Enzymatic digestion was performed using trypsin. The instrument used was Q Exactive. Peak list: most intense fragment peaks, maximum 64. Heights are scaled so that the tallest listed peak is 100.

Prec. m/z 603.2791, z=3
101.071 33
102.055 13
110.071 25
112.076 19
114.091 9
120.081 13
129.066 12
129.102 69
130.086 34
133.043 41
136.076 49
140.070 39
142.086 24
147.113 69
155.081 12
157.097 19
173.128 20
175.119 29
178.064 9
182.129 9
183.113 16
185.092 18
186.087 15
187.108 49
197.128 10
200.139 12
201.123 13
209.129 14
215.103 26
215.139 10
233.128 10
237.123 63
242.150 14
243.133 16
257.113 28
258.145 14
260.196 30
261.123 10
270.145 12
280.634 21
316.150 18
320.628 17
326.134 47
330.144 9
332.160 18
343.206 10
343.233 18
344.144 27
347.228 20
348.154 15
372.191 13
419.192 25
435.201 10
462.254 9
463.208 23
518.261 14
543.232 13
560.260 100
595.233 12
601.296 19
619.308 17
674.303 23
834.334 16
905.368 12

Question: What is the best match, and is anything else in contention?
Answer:
#1 SPYAVTVGQAC[Carbamidomethyl]NPGAC[Carbamidomethyl]R [99%]

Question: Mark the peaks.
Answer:
ion	m/z
imm. Q	101.071
imm. C(cam)	133.043
imm. Y	136.076
a2	157.097
y1	175.119
b2	185.092
internal-TVG	258.145
y5++	280.634
b3-H2O	330.144
internal-PYA	332.160
b3	348.154
b4	419.192
y4	463.208
b5	518.261
y5-NH3	543.232
y5	560.260
b6-H2O	601.296
b6	619.308
y6	674.303
y7	834.334
y8	905.368

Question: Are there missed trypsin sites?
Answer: No missed cleavages.

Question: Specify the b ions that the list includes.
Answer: b2, b3, b4, b5 and b6.

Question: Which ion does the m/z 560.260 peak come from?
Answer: m/z 560.260 is due to y5, that is, the last 5 residues (PGACR), charge 1+.